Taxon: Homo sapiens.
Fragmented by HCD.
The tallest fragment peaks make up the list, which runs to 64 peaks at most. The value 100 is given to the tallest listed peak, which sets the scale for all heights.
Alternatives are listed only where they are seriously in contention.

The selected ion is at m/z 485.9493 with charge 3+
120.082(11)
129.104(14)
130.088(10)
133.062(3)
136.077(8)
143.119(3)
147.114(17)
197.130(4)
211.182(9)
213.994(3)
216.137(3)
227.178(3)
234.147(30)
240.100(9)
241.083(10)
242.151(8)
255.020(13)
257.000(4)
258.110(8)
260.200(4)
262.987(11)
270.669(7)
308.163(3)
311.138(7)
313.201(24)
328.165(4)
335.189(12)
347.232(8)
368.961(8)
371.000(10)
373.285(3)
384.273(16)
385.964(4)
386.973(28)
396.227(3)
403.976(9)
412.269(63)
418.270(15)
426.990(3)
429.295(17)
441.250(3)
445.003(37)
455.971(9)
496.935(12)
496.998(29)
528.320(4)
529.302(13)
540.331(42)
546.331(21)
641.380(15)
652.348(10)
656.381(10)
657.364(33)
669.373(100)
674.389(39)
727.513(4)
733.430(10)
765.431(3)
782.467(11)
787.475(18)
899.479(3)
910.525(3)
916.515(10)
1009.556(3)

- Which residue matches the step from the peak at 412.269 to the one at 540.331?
  The spacing of 128.062 matches glutamine (Q), whose residue mass is 128.059.

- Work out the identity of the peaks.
  147.114 -> y1 +K, 234.147 -> y2 +S, 347.232 -> y3 +I, 418.270 -> y4 +A, 546.331 -> y5 +Q, 674.389 -> y6 +Q, 787.475 -> y7 +L, 916.515 -> y8 +E, 313.201 -> b3 +RGV, 412.269 -> b4 +V, 540.331 -> b5 +Q, 270.669 -> b5++, 669.373 -> b6 +E, 335.189 -> b6++, 910.525 -> b8 +LQ, 129.104 -> y1-H2O, 130.088 -> y1-NH3, 216.137 -> y2-H2O, 528.320 -> y5-H2O, 529.302 -> y5-NH3, 656.381 -> y6-H2O, 657.364 -> y6-NH3, 652.348 -> b6-NH3, 765.431 -> b7-NH3, 384.273 -> a4, 641.380 -> a6, 240.100 -> int(QE-H2O), 242.151 -> int(LQ), 258.110 -> int(QE), 328.165 -> int(QQA), 441.250 -> int(LQQA)

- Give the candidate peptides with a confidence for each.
  RGVVQELQQAISK
Confidence: 99%
Other contenders: none